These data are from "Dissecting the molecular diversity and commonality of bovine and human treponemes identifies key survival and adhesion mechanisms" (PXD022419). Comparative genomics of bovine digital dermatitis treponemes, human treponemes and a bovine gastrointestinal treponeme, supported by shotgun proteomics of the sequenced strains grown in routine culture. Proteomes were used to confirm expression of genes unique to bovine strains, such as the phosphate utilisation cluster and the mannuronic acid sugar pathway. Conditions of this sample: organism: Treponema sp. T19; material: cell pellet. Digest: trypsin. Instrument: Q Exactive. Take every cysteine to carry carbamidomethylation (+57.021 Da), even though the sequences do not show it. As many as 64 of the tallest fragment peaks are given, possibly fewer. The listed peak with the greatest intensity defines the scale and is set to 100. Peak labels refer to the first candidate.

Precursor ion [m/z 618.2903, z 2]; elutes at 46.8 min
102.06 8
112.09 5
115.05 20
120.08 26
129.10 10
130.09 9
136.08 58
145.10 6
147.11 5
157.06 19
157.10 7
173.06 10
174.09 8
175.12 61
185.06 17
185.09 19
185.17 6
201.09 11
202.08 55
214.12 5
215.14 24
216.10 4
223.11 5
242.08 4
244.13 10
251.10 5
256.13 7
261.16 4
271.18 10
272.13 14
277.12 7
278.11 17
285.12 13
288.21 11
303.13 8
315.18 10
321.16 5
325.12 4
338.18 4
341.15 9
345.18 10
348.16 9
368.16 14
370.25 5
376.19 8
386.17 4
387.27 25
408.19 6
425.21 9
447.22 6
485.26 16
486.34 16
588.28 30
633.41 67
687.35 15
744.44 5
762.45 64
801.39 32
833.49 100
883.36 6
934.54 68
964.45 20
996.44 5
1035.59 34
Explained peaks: imm. R-NH3 = 112.09 | imm. Y = 136.08 | b2 = 173.06 | y1 = 175.12 | a3 = 244.13 | b3 = 272.13 | y2-NH3 = 321.16 | y2 = 338.18 | y3-NH3 = 408.19 | y3 = 425.21 | y4 = 588.28 | y5 = 687.35 | y6 = 801.39 | y7 = 964.45
Best candidate: DGVYNVYSYR
Est. probability: 0.99
Elemental formula: C56H78N14O18
Theoretical neutral mass: 1234.5619 Da
Error: +3.4 ppm
Share of listed intensity explained: 25%
Bond coverage: 8 of 9
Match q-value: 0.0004
Protein match: DegT/DnrJ/EryC1/StrS aminotransferase family protein (HMPREF9195_00277, A0AA87NN55)
Location: 135-144
Order not fixed by the main ion series: D1-G2
Apparently also in the isolation window: SNTTAEFVVIR/2 at m/z 618.84, with b2 = 202.08 | y2 = 288.21 | b3 = 303.13 | y3 = 387.27 | y4 = 486.34 | y5 = 633.41 | y6 = 762.45 | y7 = 833.49 | y8 = 934.54 | y9 = 1035.59